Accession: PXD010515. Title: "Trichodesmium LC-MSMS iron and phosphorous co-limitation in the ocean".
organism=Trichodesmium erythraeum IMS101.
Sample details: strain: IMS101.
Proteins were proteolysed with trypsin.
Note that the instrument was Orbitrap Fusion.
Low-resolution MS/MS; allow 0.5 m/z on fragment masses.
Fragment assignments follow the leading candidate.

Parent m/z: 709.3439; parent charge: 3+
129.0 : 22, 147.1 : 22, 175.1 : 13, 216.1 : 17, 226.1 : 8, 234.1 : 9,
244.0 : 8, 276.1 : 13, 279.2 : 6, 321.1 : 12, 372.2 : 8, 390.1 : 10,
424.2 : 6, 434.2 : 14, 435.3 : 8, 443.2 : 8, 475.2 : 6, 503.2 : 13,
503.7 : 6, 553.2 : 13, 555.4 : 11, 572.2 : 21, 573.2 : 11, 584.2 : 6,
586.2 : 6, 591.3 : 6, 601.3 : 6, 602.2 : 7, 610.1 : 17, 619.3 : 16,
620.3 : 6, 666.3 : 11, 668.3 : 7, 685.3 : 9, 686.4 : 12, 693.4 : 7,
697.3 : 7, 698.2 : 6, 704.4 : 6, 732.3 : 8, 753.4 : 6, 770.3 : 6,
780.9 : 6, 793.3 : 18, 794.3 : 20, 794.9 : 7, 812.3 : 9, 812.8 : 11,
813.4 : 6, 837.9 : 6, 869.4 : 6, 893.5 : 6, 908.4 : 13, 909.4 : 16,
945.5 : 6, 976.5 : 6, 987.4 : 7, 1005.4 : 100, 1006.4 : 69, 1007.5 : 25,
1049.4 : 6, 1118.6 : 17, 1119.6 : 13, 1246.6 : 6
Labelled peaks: 147.1 y1, 234.1 y2, 321.1 y3, 434.2 y4, 793.3 y7, 908.4 y8, 1005.4 y9, 503.7 y9(2+), 1118.6 y10, 1246.6 y11, 697.3 y12(2+), 812.8 y14(2+), 869.4 y15(2+), 976.5 y17(2+), 175.1 b2, 390.1 b4, 610.1 b11(2+), 129.0 y1-18, 216.1 y2-18, 987.4 y9-18, 244.0 b3-18, 372.2 b4-18, 586.2 b6-18, 837.9 b15-18(2+), 475.2 a5, 1006.4 y9+i, 1119.6 y10+i
Proposed peptide: SSSQLTEM(ox)KLPDTEEISSK (99%)
Mods: oxidation on M8; Molecular formula: C87H148N22O37S; Calculated monoisotopic mass: 2125.0096 Da; Error: +0.1 ppm; Matched intensity: 56%; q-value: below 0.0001; Protein match: (2Fe-2S) ferredoxin domain-containing protein (Tery_4280, Q10WU7); Residues: 107-125; Neutral mass: 2125.010 Da